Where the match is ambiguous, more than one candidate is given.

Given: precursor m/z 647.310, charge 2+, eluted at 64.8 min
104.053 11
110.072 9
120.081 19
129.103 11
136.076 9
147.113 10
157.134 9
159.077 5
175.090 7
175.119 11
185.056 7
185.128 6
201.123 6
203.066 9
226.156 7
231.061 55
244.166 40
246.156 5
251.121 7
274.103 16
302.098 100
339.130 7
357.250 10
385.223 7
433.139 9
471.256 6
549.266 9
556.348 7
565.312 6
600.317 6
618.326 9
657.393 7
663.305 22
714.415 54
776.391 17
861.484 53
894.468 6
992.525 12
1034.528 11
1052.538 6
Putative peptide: DDAMFGTAQLPK (secure)
Bonds covered: 9 of 11; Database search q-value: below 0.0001; Order not shown by the fragments: A8-Q9
Assignments:
mz,ion
147.113,y1 +K
244.166,y2 +P
357.250,y3 +L
556.348,y5 +AQ
657.393,y6 +T
714.415,y7 +G
861.484,y8 +F
992.525,y9 +M
231.061,b2 +DD
302.098,b3 +A
433.139,b4 +M
129.103,y1-H2O
226.156,y2-H2O
203.066,a2
274.103,a3
159.077,internal-GT
104.053,immonium M
120.081,immonium F

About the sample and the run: The origin of the sample is Methylocystis hydrogenophila. Sample details: strain: SC2; material: cells. Digested with trypsin. MS/MS acquired on Q Exactive.